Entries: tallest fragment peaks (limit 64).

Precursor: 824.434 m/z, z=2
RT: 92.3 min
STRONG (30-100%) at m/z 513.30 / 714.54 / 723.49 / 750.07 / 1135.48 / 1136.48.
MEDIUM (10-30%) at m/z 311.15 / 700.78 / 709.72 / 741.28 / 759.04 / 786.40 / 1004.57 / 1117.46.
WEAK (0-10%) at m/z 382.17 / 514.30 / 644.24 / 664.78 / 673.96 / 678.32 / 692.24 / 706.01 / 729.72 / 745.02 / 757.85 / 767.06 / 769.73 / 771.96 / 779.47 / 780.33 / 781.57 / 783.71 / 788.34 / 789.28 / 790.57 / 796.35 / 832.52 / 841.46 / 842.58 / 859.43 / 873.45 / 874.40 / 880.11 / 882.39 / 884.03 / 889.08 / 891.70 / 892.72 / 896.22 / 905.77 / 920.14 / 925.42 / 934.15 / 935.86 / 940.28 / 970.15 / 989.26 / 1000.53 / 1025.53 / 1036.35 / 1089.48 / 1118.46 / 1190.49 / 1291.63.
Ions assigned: 513.30 y5, 841.46 y8 +KTV, 1004.57 y9 +Y, 1190.49 y11 +GE, 1291.63 y12 +T, 767.06 y14 2+ +QL, 644.24 b6, 1036.35 b9 +YKT, 1135.48 b10 +V, 673.96 b12 2+ +PN, 723.49 b13 2+ +V, 759.04 b14 2+ +A, 789.28 b7-H2O, 1117.46 b10-H2O, 714.54 b13-H2O 2+, 750.07 b14-H2O 2+, 514.30 y5 isotope, 842.58 y8 isotope, 1136.48 b10 isotope
Candidates:
1. DQLTGEYKTVPNVAI (prob. 99%)
Modified residues: none
Intensity explained: 61%
Residues whose order the peaks leave open: Q2-L3, G5-E6, K8-T9, P11-N12

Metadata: The sample under study is from Schizosaccharomyces pombe OY26. Recorded for this sample: strain: oy26; material: whole cell lysate; extract: in-gel digest with AspN. Proteolytic enzyme: Asp-N. Data were collected with CID fragmentation on LTQ Orbitrap Elite. Fragment tolerance: 0.5 m/z.